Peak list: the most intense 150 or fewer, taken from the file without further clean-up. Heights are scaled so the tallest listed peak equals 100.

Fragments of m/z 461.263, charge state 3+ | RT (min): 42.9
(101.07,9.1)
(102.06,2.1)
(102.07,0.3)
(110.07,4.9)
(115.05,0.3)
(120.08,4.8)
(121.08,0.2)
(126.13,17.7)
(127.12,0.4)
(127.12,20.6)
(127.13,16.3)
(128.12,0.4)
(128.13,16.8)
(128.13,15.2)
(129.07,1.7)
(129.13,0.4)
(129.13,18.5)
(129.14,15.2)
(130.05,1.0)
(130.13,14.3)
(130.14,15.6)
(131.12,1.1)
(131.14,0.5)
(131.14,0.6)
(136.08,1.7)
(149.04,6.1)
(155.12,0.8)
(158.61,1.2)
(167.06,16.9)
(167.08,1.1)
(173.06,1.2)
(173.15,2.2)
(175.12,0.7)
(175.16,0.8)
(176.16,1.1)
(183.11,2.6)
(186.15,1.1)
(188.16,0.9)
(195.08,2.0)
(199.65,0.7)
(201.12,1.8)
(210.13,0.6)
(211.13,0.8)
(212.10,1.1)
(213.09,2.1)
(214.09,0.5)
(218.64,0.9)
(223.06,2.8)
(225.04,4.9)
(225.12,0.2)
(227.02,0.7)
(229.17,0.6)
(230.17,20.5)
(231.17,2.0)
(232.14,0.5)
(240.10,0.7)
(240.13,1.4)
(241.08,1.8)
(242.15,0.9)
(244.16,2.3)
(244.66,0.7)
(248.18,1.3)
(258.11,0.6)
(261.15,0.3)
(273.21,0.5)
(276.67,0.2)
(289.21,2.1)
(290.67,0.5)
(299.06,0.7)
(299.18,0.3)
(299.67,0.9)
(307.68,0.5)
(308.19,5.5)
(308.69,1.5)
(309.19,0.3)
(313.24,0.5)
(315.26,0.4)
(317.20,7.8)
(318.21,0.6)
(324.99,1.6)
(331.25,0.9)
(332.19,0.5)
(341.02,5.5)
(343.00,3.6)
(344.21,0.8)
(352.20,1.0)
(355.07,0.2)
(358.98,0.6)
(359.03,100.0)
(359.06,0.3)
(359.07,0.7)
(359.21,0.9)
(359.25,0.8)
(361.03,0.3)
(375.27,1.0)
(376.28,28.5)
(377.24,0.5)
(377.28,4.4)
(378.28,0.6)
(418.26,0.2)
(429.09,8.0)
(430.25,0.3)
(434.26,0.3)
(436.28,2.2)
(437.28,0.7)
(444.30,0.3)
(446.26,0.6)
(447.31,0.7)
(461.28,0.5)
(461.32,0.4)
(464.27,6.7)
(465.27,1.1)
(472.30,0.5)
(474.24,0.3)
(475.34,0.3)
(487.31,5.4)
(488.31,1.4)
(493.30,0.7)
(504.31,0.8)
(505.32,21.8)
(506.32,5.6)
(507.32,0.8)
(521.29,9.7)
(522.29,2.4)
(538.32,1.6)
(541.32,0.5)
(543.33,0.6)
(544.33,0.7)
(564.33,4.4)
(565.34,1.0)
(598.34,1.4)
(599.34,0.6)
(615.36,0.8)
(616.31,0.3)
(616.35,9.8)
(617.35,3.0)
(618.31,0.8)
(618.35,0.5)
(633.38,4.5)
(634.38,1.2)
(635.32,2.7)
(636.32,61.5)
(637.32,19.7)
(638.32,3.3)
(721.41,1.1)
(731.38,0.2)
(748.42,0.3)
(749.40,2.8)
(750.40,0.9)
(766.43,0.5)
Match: (tmt)-SFGDLQEK(tmt) - 99%
Modified residues: a TMT 6/10/11-plex tag on the N-terminus and a TMT 6/10/11-plex tag on K8; Molecular formula: C56[13C]8H102N12[15N]2O19; Explained intensity: 65%; Bonds covered: 7 of 7; From protein: Collagen alpha-3(VI) chain (COL6A3, P12111); Measured neutral mass: 1380.767 Da; Order not fixed by the main ion series: none
Peak identities: Q immonium at 101.07; E immonium at 102.06; Q immonium iso1 at 102.07; F immonium at 120.08; F immonium iso1 at 121.08; reporter ion at 126.13; reporter ion at 127.12; reporter ion at 127.12; reporter ion at 127.13; reporter ion at 128.12; reporter ion at 128.13; reporter ion at 128.13; reporter ion at 129.13; reporter ion at 129.13; reporter ion at 129.14; reporter ion at 130.13; reporter ion at 130.14; reporter ion at 131.14; reporter ion at 131.14; int. GD at 173.06; whole tag at 230.17; whole tag iso1 at 231.17; int. QE-H2O at 240.10; int. LQ at 242.15; y2-H2O²⁺ at 244.16; y2-H2O²⁺ iso1 at 244.66; int. QE at 258.11; a1 at 289.21; y3-H2O²⁺ at 308.19; y3-H2O²⁺ iso1 at 308.69; y3-H2O²⁺ iso2 at 309.19; b1 at 317.20; b1 iso1 at 318.21; y1-NH3 at 359.25; y1 at 376.28; y1 iso1 at 377.28; y1 iso2 at 378.28; a2 at 436.28; a2 iso1 at 437.28; b2-H2O at 446.26; b2 at 464.27; b2 iso1 at 465.27; y2-H2O at 487.31; y2-H2O iso1 at 488.31; a3 at 493.30; y2 at 505.32; y2 iso1 at 506.32; y2 iso2 at 507.32; b3 at 521.29; b3 iso1 at 522.29; y3-H2O at 615.36; y3-NH3 at 616.35; y3-NH3 iso1 at 617.35; b4-H2O at 618.31; y3-NH3 iso2 at 618.35; y3 at 633.38; y3 iso1 at 634.38; b4 at 636.32; b4 iso1 at 637.32; b4 iso2 at 638.32; a5 at 721.41; b5 at 749.40; b5 iso1 at 750.40

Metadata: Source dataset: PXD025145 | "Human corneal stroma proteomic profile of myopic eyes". This sample is of Homo sapiens origin. Sample conditions: run type: fraction series; material: corneal stroma tissue (surgical lenticule); clinical group: myopia; tmt channels: low myopia (3 pools) and high myopia (3 pools); fraction: fraction 5. Enzyme: trypsin. The measurements used Q Exactive as the mass spectrometer and HCD for fragmentation.